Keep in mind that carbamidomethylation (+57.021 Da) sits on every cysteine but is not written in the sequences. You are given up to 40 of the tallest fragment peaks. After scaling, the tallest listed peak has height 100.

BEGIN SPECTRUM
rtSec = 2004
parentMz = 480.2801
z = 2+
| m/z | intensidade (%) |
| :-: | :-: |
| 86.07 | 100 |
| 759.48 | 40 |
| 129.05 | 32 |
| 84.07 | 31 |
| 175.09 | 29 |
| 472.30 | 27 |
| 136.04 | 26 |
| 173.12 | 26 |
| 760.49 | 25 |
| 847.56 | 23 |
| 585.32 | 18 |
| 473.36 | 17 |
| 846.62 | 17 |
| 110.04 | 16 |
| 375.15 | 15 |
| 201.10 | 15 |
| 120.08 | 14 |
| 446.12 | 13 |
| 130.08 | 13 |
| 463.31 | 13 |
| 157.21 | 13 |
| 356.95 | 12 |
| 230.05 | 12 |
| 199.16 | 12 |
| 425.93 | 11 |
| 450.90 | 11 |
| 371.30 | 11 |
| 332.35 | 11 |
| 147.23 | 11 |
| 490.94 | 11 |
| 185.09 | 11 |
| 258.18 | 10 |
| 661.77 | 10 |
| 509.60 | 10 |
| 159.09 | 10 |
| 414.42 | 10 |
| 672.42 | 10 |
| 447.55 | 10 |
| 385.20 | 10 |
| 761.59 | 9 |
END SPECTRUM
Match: LSSSISPLR
Match confidence: 0.99
Modifications: none | Molecular formula: C41H74N12O14 | Precursor mass error: +0.9 ppm | Share of listed intensity explained: 30% | Cleavages seen: 6 of 8 | Protein match: ATG C terminal domain-containing protein (TGME49_304630, S8F5D1) | Taxon: Toxoplasma gondii | Measured neutral mass: 958.546 Da | Residues whose order the peaks leave open: L1-S2, P7-L8
Peak labels: y1 (175.09); y3 (385.20); y4 (472.30); y5 (585.32); y6 (672.42); y7 (759.48); b2 (201.10); b4 (375.15); a2 (173.12); y7+i (760.49)

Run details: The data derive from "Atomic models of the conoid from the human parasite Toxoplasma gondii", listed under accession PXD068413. The sample comes from Toxoplasma gondii. Digestion: trypsin. Acquired on Orbitrap Eclipse. Fragment masses are of low resolution, good to about 0.5 m/z.